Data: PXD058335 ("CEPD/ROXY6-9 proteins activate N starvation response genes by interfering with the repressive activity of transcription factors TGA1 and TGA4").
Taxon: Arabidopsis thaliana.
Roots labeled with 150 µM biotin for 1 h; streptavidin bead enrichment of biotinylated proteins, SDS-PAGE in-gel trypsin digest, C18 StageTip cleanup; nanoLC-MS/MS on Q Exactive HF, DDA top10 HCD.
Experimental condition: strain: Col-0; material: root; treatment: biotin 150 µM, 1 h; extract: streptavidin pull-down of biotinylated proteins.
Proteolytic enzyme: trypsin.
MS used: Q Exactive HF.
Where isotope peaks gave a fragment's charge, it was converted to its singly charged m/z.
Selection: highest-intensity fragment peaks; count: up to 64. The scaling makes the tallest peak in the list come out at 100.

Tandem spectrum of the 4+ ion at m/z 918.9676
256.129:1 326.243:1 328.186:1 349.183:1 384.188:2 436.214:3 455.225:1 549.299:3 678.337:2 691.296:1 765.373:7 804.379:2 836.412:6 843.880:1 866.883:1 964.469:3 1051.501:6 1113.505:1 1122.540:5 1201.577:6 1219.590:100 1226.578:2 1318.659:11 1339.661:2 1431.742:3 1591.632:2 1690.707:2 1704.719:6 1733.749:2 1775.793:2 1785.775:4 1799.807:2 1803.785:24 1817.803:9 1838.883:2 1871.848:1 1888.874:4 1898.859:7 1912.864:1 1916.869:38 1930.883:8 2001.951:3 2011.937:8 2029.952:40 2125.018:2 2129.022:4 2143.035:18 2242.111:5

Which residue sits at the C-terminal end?
Arginine, i.e. R.

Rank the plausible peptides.
IVDESM[Oxidation]IAEYAQHNDAILLVIVPASQASEISSSR
Conf.: 0.99

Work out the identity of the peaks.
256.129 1 internal PAS
326.243 1 internal LLV
328.186 1 b3
349.183 1 y3
384.188 2 internal PASQ
436.214 3 y4
455.225 1 internal PASQA
549.299 3 y5
678.337 2 y6
691.296 1 b6
765.373 7 y7
804.379 2 b7
836.412 6 y8
843.880 1 ?
866.883 1 b15++
964.469 3 y9
1051.501 6 y10
1113.505 1 ?
1122.540 5 y11
1201.577 6 y12-H2O
1219.590 100 y12
1226.578 2 ?
1318.659 11 y13
1339.661 2 ?
1431.742 3 y14
1591.632 2 ?
1690.707 2 ?
1704.719 6 ?
1733.749 2 ?
1775.793 2 a16
1785.775 4 b16-H2O
1799.807 2 ?
1803.785 24 b16
1817.803 9 ?
1838.883 2 ?
1871.848 1 ?
1888.874 4 a17
1898.859 7 b17-H2O
1912.864 1 ?
1916.869 38 b17
1930.883 8 ?
2001.951 3 a18
2011.937 8 b18-H2O
2029.952 40 b18
2125.018 2 b19-H2O
2129.022 4 ?
2143.035 18 b19
2242.111 5 b20

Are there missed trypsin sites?
The peptide contains none.